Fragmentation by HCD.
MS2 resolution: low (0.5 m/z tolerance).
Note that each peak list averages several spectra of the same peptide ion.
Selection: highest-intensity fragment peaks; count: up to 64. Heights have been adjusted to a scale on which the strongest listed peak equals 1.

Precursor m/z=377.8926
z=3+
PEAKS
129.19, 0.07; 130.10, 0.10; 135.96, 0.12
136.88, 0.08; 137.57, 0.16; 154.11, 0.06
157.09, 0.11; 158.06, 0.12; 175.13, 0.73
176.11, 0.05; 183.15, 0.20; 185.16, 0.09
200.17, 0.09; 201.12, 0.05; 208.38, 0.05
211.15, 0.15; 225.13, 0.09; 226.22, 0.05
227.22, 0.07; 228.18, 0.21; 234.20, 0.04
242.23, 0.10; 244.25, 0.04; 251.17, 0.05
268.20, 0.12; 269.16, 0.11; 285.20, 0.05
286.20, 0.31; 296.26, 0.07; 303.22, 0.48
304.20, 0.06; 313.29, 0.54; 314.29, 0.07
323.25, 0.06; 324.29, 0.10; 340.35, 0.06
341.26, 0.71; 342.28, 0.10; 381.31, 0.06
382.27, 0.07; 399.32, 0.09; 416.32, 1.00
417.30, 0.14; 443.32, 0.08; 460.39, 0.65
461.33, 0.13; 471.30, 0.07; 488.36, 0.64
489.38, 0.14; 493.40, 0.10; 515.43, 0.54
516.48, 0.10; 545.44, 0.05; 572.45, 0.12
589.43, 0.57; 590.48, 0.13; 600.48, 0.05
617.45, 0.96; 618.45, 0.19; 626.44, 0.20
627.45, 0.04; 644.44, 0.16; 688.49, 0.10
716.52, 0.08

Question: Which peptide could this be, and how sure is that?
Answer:
#1 RALFEVLQR [0.99]

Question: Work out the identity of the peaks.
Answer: 175.13 y1 +R, 303.22 y2 +Q, 416.32 y3 +L, 515.43 y4 +V, 644.44 y5 +E, 228.18 b2 +RA, 341.26 b3 +L, 617.45 b5 +FE, 716.52 b6 +V, 285.20 y2-18, 286.20 y2-17, 399.32 y3-17, 626.44 y5-18, 211.15 b2-17, 324.29 b3-17, 129.19 a1, 200.17 a2, 313.29 a3, 488.36 b4 or y8^2+, 417.30 y3 M+1, 516.48 y4 M+1, 618.45 b5 M+1, 627.45 y5-18 M+1